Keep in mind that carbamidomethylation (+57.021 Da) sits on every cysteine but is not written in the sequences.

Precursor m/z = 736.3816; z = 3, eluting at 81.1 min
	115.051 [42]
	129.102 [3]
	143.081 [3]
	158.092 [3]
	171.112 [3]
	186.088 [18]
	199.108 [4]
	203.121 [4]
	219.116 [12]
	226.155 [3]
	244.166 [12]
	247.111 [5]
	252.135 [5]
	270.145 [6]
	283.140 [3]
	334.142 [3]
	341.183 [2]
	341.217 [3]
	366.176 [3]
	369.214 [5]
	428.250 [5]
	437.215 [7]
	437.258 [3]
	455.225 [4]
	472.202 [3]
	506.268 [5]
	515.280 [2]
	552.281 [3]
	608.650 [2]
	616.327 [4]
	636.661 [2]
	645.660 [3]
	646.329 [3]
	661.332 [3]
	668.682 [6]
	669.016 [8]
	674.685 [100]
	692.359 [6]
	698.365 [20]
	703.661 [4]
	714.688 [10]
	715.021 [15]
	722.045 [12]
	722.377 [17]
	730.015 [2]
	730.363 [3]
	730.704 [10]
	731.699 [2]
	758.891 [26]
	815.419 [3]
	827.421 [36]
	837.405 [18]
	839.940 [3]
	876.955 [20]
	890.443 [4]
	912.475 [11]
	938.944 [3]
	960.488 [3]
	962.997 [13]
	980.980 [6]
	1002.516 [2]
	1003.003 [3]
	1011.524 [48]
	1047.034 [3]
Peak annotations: 674.685 (y19^3); 1011.524 (y19^2); 115.051 (b1); 827.421 (y15^2); 758.891 (y14^2); 698.365 (y20^3); 876.955 (y16^2); 186.088 (b2); 962.997 (y18^2); 244.166 (y2); 912.475 (y17^2); 730.704 (parent-NH3^3); 437.215 (b5-H2O); 270.145 (internal APT); 506.268 (internal PTAVH); 369.214 (internal PTAV); 252.135 (internal APT-H2O); 428.250 (y4); 455.225 (b5); 199.108 (internal PT); 890.443 (b17^2); 616.327 (y6); 171.112 (internal AV); 661.332 (b12^2); 158.092 (a2); 129.102 (y1-H2O); 366.176 (b4-H2O); 815.419 (y8); 1047.034 (y20^2); 226.155 (y2-H2O); 283.140 (b3); 1003.003 (y19-NH3^2); 143.081 (internal AA); 1002.516 (y19-H2O^2); 515.280 (y5); 341.183 (internal APTA)
Best match: [+43.0058]-AAPTAVHPVRDYAAQTSPSPK
Estimated probability: 99%
Modifications: carbamylation on the N-terminus; Elemental formula: C96H151N29O31; Theoretical neutral mass: 2206.1131 Da; Cleavages seen: 13 of 20; Protein: ATP synthase F(1) complex subunit beta, mitochondrial (ATP5F1B, P06576); Location: 35-55; Neutral mass: 2206.123 Da; Residues whose order the peaks leave open: P8-Y12, A14-Q15, P18-S19, P20-K21

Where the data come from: The analysed material came from Homo sapiens. Recorded for this sample: material: cells; strain: 143B.TK- and its rho0 derivative (mixed); method: SILAC labelling, Q Exactive; silac mix: rho0 cells versus parental 143B.TK- cells. Protein digestion was performed with trypsin. Which fragmentation method? HCD.